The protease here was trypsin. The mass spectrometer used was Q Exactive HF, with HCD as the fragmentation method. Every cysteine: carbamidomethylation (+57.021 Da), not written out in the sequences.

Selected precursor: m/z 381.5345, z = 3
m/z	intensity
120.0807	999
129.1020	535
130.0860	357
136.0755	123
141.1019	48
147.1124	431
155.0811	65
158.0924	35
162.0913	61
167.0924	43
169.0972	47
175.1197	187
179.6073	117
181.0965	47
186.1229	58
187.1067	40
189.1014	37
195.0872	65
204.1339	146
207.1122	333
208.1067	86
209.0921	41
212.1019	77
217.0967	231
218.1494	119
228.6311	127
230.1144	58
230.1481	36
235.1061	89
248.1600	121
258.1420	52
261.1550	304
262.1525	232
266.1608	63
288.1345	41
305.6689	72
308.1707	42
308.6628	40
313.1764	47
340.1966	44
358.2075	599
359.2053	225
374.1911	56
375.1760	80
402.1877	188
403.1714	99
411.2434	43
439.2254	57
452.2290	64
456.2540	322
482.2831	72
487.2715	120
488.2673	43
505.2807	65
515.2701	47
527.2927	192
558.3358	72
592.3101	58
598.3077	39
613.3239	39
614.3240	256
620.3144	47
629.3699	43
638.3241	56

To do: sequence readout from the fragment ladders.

With a charge of 3+, the precursor at m/z 381.5345 amounts to 1141.582 Da as a neutral molecule.

Take water plus a proton (19.018) as the start and read the y series from the C-terminus:
y1 147.1124: +128.0946 = K
y2 204.1339: +57.0215 = G
y3 261.1550: +57.0211 = G
y4 358.2075: +97.0525 = P
y5 505.2807: +147.0732 = F
y6 592.3101: +87.0294 = S
Last y ion to whole peptide (MH+): 550.28 = an open gap

The b series goes from the N-terminus, and its starting value is a proton (1.007):
b2 266.1608: +265.1535 = a mass that would fit H + K
b? 452.2290: +186.0682 = a mass that would fit W, or A + D, or E + G
b? 638.3241: +186.0951 = a mass that would fit W, or S + V

Joining the ladders at b 452.2290 and y 592.3101: 99.06 = V

Partial sequence: {265.1535}{186.0682}VSFPGGK.

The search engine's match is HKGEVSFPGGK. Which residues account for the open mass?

265.1535: HK, 265.154 by calculation
186.0682: GE, 186.064 by calculation
Whole peptide: calculated 1141.588 Da, measured 1141.582.

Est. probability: 99%
Fragment assignments:
- 120.08: imm(F)
- 129.10: y1-H2O
- 130.09: y1-NH3
- 147.11: y1
- 179.61: y4++
- 186.12: y2-H2O
- 187.11: y2-NH3
- 204.13: y2
- 212.10: internal-PGG
- 261.16: y3
- 266.16: b2
- 340.20: y4-H2O
- 358.21: y4
- 439.23: y9++
- 452.23: b4
- 505.28: y5
- 592.31: y6
- 620.31: b6-H2O
- 638.32: b6